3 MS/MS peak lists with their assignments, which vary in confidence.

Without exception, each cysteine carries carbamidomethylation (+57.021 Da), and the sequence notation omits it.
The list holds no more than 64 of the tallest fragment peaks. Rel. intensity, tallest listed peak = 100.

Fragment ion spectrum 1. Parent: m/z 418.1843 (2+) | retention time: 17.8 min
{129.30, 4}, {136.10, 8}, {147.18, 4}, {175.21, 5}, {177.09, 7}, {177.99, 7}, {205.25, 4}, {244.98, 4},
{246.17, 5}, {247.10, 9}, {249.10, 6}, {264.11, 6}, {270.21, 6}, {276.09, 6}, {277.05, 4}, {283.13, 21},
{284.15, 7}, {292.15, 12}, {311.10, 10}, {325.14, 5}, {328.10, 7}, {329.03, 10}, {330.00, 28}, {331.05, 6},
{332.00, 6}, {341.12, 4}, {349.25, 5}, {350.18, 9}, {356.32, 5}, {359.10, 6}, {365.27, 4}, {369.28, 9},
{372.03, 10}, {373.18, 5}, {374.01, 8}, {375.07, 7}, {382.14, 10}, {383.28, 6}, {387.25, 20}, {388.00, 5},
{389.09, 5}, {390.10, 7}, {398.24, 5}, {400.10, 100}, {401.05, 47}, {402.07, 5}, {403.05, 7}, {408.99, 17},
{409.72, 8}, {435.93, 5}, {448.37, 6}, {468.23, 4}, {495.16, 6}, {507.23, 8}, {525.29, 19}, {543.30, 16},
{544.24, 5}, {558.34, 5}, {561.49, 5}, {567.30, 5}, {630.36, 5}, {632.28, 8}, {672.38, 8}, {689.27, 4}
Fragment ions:
147.18  y1
507.23  y4
329.03  b3
400.10  b4
311.10  b3-H2O
382.14  b4-H2O
408.99  precursor-H2O++
What it could be:
1. QAEAECK [30%]
Neutral mass: 834.354 Da

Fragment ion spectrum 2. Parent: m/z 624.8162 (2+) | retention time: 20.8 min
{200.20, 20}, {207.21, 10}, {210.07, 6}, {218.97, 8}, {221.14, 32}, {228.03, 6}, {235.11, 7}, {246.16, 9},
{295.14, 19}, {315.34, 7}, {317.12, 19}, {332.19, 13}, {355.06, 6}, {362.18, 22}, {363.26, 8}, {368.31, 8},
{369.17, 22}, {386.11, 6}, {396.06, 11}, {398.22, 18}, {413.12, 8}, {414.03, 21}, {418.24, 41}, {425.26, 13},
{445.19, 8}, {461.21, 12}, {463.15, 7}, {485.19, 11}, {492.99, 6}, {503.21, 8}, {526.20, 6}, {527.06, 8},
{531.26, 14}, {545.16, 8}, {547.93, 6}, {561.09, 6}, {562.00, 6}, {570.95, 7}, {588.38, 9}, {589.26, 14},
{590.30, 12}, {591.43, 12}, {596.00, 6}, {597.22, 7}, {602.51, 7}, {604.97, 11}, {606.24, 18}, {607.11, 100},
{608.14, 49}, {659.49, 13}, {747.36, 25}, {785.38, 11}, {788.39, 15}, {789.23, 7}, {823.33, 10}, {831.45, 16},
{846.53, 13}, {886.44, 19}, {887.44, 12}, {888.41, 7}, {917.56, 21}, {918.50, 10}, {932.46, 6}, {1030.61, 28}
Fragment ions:
246.16  y2
317.12  y3
418.24  y4
531.26  y5
659.49  y6
788.39  y7
917.56  y8
1030.61  y9
589.26  y10++
218.97  b2
332.19  b3
461.21  b4
831.45  b7
932.46  b8
228.03  y2-H2O
789.23  y7 M+1
918.50  y8 M+1
What it could be:
1. AM(ox)LEEQLTAAR [99%]
Mods: oxidation on M2
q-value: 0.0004
Source protein: Protein Daple (CCDC88C, Q9P219)
Organism: Homo sapiens
Neutral mass: 1247.618 Da
Order not fixed by the main ion series: A10-R11

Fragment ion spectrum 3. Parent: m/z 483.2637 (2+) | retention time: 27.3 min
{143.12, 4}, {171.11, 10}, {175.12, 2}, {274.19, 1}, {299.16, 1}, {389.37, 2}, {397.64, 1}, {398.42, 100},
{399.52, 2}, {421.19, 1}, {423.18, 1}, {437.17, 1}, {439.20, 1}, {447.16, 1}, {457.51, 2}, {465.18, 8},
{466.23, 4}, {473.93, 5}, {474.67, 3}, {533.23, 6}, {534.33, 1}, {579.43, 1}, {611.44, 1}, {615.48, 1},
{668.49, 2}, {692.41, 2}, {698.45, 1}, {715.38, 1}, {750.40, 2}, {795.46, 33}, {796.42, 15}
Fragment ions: -
What it could be:
1. WSFSIAVR [90%]
Mods: none
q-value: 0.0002
Source protein: Isoform 2 of Zinc transporter ZIP12 (SLC39A12, Q504Y0-2)
Organism: Homo sapiens
Neutral mass: 964.513 Da
Order not fixed by the main ion series: W1-R8

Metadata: The specimen is from Homo sapiens. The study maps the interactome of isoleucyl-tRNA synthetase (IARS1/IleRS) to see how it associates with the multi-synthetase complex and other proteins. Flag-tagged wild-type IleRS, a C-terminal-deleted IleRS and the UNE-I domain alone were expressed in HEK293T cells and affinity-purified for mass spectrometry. Enzyme: trypsin. Acquired on Orbitrap Fusion Lumos with CID. Fragments were measured at unit resolution, so match them within 0.5 m/z.